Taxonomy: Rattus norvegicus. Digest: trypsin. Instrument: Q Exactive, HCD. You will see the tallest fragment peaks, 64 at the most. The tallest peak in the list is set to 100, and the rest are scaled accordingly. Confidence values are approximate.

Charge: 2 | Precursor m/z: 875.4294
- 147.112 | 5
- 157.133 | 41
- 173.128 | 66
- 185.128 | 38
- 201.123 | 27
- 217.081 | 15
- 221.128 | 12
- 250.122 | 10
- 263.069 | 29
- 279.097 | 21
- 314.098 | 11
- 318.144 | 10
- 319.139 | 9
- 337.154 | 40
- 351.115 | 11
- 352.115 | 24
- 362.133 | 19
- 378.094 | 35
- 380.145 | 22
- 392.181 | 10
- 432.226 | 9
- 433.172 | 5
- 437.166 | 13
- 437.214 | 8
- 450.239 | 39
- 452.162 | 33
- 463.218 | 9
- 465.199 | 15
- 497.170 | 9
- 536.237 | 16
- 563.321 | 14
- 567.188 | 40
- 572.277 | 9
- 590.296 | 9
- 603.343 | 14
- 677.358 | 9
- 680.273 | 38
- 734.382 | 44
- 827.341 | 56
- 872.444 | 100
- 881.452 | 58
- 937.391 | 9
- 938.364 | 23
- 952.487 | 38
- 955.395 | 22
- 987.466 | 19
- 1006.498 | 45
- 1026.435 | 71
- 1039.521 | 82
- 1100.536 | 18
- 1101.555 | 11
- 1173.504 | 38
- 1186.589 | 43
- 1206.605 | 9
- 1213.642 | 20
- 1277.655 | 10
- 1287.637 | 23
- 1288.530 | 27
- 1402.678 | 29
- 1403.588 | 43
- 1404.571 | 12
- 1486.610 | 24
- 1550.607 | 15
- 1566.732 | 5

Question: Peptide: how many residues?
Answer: Residue count: 16.

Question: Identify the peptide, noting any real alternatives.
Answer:
- ALYDTFSAFGNILSCK, very high, 99%

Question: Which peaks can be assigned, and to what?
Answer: 147.112 y1, 157.133 a2, 185.128 b2, 250.122 y2, 319.139 y3-18, 337.154 y3, 362.133 int(YDT-18), 380.145 int(YDT), 392.181 int(LYD), 432.226 y4-18, 450.239 y4, 463.218 b4, 563.321 y5, 677.358 y6, 734.382 y7, 881.452 y8, 952.487 y9, 1039.521 y10, 1186.589 y11, 1287.637 y12

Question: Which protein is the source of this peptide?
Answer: Polyadenylate-binding protein 1 (Pabpc1, Q9EPH8), residues 114 to 129; number of other genes with the same peptide: 3.

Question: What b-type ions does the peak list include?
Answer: b2 and b4.

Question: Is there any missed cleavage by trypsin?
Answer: It has none.

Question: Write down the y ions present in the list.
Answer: y1, y2, y3, y4, y5, y6, y7, y8, y9, y10, y11 and y12.